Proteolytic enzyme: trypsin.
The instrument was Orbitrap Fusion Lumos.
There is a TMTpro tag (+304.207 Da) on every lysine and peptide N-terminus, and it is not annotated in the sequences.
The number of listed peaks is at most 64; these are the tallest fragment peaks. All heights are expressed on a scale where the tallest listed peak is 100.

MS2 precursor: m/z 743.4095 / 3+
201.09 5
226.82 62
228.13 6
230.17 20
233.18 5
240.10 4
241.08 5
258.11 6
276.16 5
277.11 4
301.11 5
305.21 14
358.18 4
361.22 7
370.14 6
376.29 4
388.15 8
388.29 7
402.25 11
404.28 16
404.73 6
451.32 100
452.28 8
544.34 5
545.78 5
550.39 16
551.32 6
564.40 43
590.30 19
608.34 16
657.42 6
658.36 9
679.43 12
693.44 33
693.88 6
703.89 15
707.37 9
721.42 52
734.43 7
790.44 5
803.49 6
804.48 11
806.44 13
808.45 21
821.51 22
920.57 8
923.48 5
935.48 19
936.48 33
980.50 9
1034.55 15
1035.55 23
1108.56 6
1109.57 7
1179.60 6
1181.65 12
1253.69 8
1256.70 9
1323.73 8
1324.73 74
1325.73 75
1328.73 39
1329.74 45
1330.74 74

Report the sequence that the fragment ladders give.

A neutral mass of 2227.207 Da follows from the precursor at m/z 743.4095 with charge 3+.

Here is the y series, read from the C-terminus and starting from water plus a proton (19.018):
y1 451.32: +432.30 = K(+304.21)
y2 564.40: +113.08 = L/I
y3 693.44: +129.04 = E
y4 821.51: +128.07 = Q
y5 920.57: +99.06 = V
Last y -> MH+ (whole peptide): 1307.64 = residues not identified by this step

The b-ion series, read from the N-terminus, with a start of 1.007 (one proton):
b1 404.28: +403.27 = V with the terminal +304.21
b2 551.32: +147.04 = M(+15.99)
b3 608.34: +57.02 = G
b4 721.42: +113.08 = L/I
b5 808.45: +87.03 = S
b6 923.48: +115.03 = possibly D
b7 980.50: +57.02 = G
b8 1108.56: +128.06 = Q
b9 1179.60: +71.04 = A

Given the precursor mass, the b ion at 1179.60 and the y ion at 920.57 break bonds that are 129.05 apart: E

Reading, N- to C-terminus: VM(ox)GLS<gap 115.03>GQAEVQELK (unresolved stretches are given as masses). Any L could be I.

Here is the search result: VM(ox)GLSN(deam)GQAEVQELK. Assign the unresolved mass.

The gap of 115.03 is N(deam), calculated 115.027.
Whole peptide: calculated 2227.202 Da, measured 2227.207.

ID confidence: 99%
Fragment annotation: 301.11 internal N(deam)GQ; 305.21 cleaved tag; 376.29 a1; 388.15 internal SN(deam)GQ; 402.25 y4-H2O 2+; 404.28 b1; 451.32 y1; 452.28 y5-NH3 2+; 544.34 b3-CH4SO; 551.32 b2; 564.40 y2; 608.34 b3; 657.42 b4-CH4SO; 693.44 y3; 721.42 b4; 790.44 b5-H2O; 803.49 y4-H2O; 804.48 y4-NH3; 808.45 b5; 821.51 y4; 920.57 y5; 923.48 b6; 980.50 b7; 1108.56 b8; 1109.57 b8 iso1; 1179.60 b9